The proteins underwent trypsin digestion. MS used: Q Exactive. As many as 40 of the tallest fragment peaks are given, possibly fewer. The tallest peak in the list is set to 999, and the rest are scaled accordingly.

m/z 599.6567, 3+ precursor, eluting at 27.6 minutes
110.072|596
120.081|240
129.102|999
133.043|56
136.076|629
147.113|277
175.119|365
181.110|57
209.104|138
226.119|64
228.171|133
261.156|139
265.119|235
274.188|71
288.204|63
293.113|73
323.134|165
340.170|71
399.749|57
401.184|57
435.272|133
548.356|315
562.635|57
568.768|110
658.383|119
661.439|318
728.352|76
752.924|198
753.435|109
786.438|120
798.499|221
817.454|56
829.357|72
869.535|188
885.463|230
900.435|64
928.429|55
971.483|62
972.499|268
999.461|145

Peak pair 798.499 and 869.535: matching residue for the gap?
Gap of 71.036 observed, consistent with residue mass 71.037 for alanine (A).

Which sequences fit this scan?
* YEGGREHVAHLLFLR	confident, 99%

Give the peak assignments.
110.072 immonium H; 120.081 immonium F; 136.076 immonium Y; 175.119 y1; 181.110 AH-CO internal; 209.104 AH internal; 265.119 a2; 288.204 y2; 293.113 b2; 399.749 y6++; 435.272 y3; 548.356 y4; 568.768 b10++; 661.439 y5; 752.924 y13++; 798.499 y6; 817.454 y14++; 829.357 b7; 869.535 y7; 900.435 a8; 928.429 b8; 999.461 b9